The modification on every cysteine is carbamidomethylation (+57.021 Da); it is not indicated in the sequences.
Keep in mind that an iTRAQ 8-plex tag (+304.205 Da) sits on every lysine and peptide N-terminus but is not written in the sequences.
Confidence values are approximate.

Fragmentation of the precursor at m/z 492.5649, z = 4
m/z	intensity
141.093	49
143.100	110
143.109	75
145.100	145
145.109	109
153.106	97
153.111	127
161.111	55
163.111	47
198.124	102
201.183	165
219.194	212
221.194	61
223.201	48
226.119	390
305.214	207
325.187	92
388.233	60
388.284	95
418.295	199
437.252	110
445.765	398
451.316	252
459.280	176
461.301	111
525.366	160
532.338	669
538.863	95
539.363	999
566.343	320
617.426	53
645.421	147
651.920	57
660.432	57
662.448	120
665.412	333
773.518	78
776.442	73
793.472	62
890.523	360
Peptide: INIKPQVDK
ID confidence: 0.99
Modifications: only the fixed ones | Molecular formula: C68[13C]21H155N22[15N]3O23 | Explained intensity: 70% | Bond coverage: 8 of 8
Assigned peaks:
ion	m/z
b4^2	539.363
b2	532.338
y5^2	445.765
internal PQ	226.119
y5	890.523
y3	665.412
y2	566.343
y1	451.316
tag ion	305.214
b1	418.295
b3	645.421
y5-17^2	437.252
internal PQ-28	198.124
internal PQV	325.187
y4-17	776.442
y4	793.472
y4-18^2	388.233
internal NIK	660.432
b6^2	651.920
a3	617.426

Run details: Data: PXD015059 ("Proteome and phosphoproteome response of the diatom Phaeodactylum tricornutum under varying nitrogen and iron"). Taxon: Phaeodactylum tricornutum. The sample: material: cells; fraction: fraction 2. Acquisition was done on LTQ Orbitrap Velos.